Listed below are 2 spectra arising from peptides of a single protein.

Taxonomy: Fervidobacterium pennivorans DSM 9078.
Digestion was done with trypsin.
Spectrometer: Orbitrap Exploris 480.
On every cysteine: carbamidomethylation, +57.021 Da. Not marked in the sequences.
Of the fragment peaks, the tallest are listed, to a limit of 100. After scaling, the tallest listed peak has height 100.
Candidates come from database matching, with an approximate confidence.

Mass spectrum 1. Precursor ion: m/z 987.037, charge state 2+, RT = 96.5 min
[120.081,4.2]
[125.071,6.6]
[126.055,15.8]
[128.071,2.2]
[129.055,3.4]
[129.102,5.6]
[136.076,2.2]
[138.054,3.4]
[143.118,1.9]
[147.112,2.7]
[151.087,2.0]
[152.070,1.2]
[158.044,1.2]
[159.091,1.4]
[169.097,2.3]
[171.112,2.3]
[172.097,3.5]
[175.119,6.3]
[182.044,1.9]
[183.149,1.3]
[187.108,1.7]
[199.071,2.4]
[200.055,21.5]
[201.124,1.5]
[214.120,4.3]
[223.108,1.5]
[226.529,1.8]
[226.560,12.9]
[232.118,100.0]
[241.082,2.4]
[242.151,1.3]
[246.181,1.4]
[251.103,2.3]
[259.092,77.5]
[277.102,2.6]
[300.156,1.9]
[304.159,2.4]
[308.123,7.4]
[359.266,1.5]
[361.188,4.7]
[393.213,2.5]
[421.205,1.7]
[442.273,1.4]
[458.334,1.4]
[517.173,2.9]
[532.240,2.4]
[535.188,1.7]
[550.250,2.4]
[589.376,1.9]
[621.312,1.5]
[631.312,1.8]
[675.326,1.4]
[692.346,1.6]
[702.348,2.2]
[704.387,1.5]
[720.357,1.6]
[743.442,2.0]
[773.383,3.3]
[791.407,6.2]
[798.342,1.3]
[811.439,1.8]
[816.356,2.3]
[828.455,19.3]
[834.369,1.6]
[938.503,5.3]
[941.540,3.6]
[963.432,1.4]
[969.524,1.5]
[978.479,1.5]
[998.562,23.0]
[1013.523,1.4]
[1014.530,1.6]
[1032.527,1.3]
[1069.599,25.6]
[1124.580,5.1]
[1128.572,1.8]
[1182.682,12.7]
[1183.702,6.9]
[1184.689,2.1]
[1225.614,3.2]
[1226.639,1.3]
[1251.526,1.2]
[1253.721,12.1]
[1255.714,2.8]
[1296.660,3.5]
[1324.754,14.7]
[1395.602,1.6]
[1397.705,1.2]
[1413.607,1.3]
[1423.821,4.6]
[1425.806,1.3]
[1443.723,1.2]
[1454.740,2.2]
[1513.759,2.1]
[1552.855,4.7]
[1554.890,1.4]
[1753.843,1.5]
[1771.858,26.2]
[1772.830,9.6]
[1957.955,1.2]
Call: SYGIEVAAIAGLPQSIVER
Certainty: secure
Fragment matches:
y1: 175.119
y2: 304.159
y7: 828.455
y8: 941.540
y9: 998.562
y10: 1069.599
y11: 1182.682
y12: 1253.721
y13: 1324.754
y14: 1423.821
y15: 1552.855
b2: 251.103
b3: 308.123
b4: 421.205
b5: 550.250
b7: 720.357
b11: 1032.527
y7-NH3: 811.439
b5-H2O: 532.240
b6-H2O: 631.312
b7-H2O: 702.348
b8-H2O: 773.383
b11-H2O: 1014.530
a2: 223.108
a4: 393.213
int. VAA: 242.151
int. GIE: 300.156
immonium Y: 136.076

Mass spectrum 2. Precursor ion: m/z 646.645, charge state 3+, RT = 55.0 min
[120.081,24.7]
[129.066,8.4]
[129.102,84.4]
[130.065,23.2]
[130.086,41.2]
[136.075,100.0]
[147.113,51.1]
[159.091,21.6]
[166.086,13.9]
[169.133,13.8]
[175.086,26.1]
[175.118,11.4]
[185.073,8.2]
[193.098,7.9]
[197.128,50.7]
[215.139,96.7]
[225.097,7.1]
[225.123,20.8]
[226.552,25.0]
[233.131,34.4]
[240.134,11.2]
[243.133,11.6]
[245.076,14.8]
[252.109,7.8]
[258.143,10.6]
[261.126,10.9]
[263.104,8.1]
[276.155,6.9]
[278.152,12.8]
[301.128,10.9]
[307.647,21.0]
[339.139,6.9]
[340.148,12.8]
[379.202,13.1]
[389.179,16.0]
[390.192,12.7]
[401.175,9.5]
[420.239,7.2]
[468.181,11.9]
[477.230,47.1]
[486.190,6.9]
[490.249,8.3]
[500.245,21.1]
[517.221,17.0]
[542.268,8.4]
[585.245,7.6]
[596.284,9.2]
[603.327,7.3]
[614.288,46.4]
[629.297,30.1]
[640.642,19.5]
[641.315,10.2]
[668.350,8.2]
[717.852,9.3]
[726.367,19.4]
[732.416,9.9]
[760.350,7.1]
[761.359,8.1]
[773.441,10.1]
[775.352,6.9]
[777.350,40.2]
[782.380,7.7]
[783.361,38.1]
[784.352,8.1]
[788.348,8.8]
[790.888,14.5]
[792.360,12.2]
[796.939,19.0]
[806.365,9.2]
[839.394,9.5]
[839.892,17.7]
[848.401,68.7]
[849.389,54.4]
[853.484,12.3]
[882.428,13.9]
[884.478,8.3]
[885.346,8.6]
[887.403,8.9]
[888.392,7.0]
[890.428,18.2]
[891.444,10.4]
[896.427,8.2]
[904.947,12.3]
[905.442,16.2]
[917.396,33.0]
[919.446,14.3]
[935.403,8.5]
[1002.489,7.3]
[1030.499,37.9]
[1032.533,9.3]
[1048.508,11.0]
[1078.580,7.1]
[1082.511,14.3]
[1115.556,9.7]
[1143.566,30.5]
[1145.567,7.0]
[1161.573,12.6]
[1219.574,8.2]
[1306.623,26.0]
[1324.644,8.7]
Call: ELDEYRELLYHSNEK
Certainty: secure
Fragment matches:
y1: 147.113
y2: 276.155
y4: 477.230
y5: 614.288
y5++: 307.647
y6: 777.350
y6++: 389.179
y7: 890.428
y11++: 726.367
y12++: 790.888
y13++: 848.401
y14++: 904.947
b2: 243.133
b6: 806.365
b7: 935.403
b9: 1161.573
b10: 1324.644
y1-H2O: 129.102
y1-NH3: 130.086
y2-H2O: 258.143
y5-H2O: 596.284
y11-NH3++: 717.852
y12-NH3++: 782.380
y13-H2O++: 839.394
y13-NH3++: 839.892
b2-H2O: 225.123
b3-H2O: 340.148
b7-H2O: 917.396
b9-H2O: 1143.566
b10-H2O: 1306.623
b14-H2O++: 887.403
a2: 215.139
prec-H2O+++: 640.642
int. HS: 225.097
int. DE: 245.076
int. YH: 301.128
int. HSN: 339.139
int. HSNE: 468.181
immonium Y: 136.075
y14++ iso1: 905.442

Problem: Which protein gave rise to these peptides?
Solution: DNA mismatch repair protein MutS (mutS, H9UDG6).

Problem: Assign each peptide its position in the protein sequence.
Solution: ELDEYRELLYHSNEK (431-445), SYGIEVAAIAGLPQSIVER (767-785).

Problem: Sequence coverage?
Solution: 34 of 829 residues, which is 4%.